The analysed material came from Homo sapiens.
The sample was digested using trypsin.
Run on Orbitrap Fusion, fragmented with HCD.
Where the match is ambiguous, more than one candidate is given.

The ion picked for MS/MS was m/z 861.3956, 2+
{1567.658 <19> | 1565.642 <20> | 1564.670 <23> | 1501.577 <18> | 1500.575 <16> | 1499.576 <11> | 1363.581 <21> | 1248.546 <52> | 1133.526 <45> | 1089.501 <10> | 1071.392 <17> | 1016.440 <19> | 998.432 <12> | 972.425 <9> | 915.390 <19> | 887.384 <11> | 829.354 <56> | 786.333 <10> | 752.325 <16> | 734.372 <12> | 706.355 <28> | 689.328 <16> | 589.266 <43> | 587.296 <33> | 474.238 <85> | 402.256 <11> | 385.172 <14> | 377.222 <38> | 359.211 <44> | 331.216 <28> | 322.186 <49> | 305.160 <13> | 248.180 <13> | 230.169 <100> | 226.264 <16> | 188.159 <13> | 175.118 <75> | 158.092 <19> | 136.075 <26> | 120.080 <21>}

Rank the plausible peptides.
(+229.16)-EN(+0.98)DYYTPTGEFR - 99%

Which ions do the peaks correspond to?
ion	m/z
y1	175.118
y2	322.186
y6	706.355
y9	1133.526
y10	1248.546
y11	1363.581
b1	359.211
b2	474.238
b3	589.266
b4	752.325
b5	915.390
b6	1016.440
y1-NH3	158.092
y2-NH3	305.160
y6-NH3	689.328
b6-H2O	998.432
a1	331.216
internal-PTGE	385.172
imm F	120.080
imm Y	136.075
tag ion	230.169